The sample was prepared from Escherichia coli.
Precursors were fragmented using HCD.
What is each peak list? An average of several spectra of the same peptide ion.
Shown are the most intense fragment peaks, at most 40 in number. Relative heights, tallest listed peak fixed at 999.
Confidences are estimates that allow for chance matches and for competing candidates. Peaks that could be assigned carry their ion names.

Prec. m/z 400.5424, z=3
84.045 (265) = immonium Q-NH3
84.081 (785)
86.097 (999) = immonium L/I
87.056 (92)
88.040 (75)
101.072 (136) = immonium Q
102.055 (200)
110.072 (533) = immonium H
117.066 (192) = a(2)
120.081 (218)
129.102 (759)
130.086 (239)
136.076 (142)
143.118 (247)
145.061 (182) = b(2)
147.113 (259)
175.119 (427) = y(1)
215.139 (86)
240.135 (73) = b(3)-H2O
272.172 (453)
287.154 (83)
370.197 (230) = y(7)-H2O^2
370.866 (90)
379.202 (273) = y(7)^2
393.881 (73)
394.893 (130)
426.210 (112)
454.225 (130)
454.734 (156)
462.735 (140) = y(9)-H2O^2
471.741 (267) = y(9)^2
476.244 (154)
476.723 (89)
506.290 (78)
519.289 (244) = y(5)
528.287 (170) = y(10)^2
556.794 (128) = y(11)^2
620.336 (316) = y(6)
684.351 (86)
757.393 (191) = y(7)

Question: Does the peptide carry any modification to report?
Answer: No, none to report.

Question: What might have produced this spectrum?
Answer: SGLGQHTTTAAR (0.99)

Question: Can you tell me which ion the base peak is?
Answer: m/z 86.097 = immonium L/I; the immonium ion of leucine or isoleucine.